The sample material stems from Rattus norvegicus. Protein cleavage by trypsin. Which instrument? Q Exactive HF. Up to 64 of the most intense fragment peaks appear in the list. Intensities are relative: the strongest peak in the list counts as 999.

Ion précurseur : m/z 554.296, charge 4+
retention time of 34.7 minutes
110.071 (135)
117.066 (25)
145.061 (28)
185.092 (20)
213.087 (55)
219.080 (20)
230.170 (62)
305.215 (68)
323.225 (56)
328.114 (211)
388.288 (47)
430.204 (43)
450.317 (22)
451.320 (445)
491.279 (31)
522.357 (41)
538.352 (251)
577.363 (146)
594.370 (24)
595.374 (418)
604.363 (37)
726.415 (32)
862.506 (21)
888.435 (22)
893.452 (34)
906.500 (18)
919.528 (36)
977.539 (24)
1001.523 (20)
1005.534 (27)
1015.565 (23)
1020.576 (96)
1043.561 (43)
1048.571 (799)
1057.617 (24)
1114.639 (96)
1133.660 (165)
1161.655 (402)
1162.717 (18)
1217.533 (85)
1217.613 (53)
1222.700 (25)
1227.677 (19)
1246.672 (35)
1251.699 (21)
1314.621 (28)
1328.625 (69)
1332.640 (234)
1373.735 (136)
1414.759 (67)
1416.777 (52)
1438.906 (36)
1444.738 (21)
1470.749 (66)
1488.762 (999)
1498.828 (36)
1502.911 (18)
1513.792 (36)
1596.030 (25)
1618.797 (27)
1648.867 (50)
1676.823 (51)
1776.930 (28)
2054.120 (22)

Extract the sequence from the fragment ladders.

Precursor neutral mass is 2213.155 Da (m/z 554.296, charge state 4+).

y ions in order from the C-terminus, measured from water plus a proton (19.018):
y1 451.320: +432.302 = K(+304.21)
y2 538.352: +87.032 = S
y3 595.374: +57.022 = G
y4 726.415: +131.041 = M
Step from the last y ion to MH+: 1487.75 = an unread stretch

Reading from the N-terminal end, the b series starts at a proton (1.007):
b ion 430.204: +429.197 = an unread stretch
b ion 862.506: +432.302 = K(+304.21)
b ion 919.528: +57.022 = G
b ion 1048.571: +129.043 = E
b ion 1161.655: +113.084 = L/I
b ion 1373.735: +212.080 = a gap that may be D + P (this step gives no order)
b ion 1488.762: +115.027 = D
b ion 1676.823: +188.061 = a gap that may be G + M, or S + T (this step gives no order)
Delta (MH+ - H2O - last b): 519.33 = a gap that may be K(+304.21) + S (this step gives no order)

Result: {429.197}K(+304.21)GEL{212.080}DMGSK(+304.21), incomplete where a mass is shown. Leu and Ile weigh the same, so both are written L.

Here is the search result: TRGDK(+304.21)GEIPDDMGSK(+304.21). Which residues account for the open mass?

429.197: TRGD, 429.197 by calculation
212.080: PD, 212.080 by calculation
Peptide mass: 2213.161 Da (calculated).

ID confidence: very high, 99%
Fragment matches: 1488.762 b11; 1048.571 b7; 451.320 y1; 595.374 y3; 1161.655 b8; 538.352 y2; 328.114 int PDD; 1133.660 a8; 577.363 y3-H2O; 1373.735 b10; 1020.576 a7; 305.215 intact tag; 1470.749 b11-H2O; 213.087 int PD; 1676.823 b13; 430.204 b4; 919.528 b6; 726.415 y4; 145.061 int GS; 117.066 int GS-CO; 862.506 b5; 185.092 int PD-CO